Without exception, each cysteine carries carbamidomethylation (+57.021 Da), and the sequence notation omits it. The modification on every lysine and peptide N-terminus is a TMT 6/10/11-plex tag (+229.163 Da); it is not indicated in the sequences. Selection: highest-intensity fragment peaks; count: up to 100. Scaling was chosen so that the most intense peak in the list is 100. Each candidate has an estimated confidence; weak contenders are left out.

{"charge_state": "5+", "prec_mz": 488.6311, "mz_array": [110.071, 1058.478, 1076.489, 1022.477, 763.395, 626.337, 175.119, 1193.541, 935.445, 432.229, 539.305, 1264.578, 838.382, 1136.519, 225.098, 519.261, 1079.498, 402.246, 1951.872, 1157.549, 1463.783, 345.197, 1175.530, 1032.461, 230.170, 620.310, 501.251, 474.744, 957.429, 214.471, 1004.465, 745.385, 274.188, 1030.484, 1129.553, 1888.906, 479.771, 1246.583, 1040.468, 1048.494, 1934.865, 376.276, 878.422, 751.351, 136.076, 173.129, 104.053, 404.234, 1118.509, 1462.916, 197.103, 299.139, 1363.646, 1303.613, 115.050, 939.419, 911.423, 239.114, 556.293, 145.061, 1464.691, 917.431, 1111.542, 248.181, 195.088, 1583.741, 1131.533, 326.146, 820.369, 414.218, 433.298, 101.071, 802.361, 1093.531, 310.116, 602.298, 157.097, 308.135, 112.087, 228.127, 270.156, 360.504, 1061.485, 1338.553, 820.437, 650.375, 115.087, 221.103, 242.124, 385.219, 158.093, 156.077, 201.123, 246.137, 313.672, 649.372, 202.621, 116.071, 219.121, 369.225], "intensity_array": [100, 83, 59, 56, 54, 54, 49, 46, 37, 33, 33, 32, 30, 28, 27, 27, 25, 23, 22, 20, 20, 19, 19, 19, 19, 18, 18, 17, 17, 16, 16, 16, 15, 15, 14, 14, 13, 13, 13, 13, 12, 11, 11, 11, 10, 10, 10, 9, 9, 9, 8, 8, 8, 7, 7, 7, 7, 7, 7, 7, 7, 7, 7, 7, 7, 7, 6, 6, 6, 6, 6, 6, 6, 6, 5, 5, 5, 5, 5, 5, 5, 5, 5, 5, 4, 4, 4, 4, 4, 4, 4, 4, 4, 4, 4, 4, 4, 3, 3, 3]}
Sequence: DSSTMSHTVAGGGSGDHSHQVR
Est. probability: 99%
Could also be: none
Calculated monoisotopic mass: 2438.1196 Da; Bond coverage: 21 of 21; Protein: Protein kinase C iota type (PRKCI, P41743); Organism: Homo sapiens; Measured neutral mass: 2438.119 Da
Annotation: 101.071 immonium Q, 104.053 immonium M, 110.071 immonium H, 112.087 immonium R-NH3, 115.050 internal GG, 145.061 internal GS, 158.093 y(1)-NH3, 173.129 internal TV-CO, 175.119 y(1), 197.103 internal SH-CO, 201.123 internal TV, 221.103 internal HT-H2O, 225.098 internal SH, 230.170 intact tag, 239.114 internal HT, 270.156 y(4)++, 274.188 y(2), 308.135 internal SHT-H2O, 310.116 internal GDH, 313.672 y(5)++, 326.146 internal SHT, 345.197 b(1), 360.504 y(10)+++, 385.219 y(3)-NH3, 402.246 y(3), 404.234 a(2), 414.218 b(2)-H2O, 432.229 b(2), 501.251 b(3)-H2O, 519.261 b(3), 539.305 y(4), 602.298 b(4)-H2O, 620.310 b(4), 626.337 y(5), 745.385 y(6)-H2O, 751.351 b(5), 763.395 y(6), 820.369 b(6)-H2O, 838.382 b(6), 878.422 y(7), 917.431 y(8)-H2O, 935.445 y(8), 957.429 b(7)-H2O, 1004.465 y(20)++, 1022.477 y(9), 1048.494 a(8), 1058.478 b(8)-H2O, 1061.485 y(10)-H2O, 1076.489 b(8), 1079.498 y(10), 1118.509 y(11)-H2O, 1136.519 y(11), 1157.549 b(9)-H2O, 1175.530 y(12)-H2O, 1193.541 y(12), 1246.583 b(10), 1264.578 y(13), 1303.613 b(11), 1363.646 y(14), 1464.691 y(15), 1583.741 y(16)-H2O

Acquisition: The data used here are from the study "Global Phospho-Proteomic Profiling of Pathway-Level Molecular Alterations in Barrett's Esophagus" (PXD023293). This one is from Homo sapiens. Recorded for this sample: material: esophageal biopsy; multiplexed: Barrett's esophagus, paired adjacent normal and non-Barrett's control biopsies. enzyme=trypsin. Analysis was carried out on Q Exactive HF-X. Fragment peaks have been charge-reduced to 1+ wherever their charge could be determined.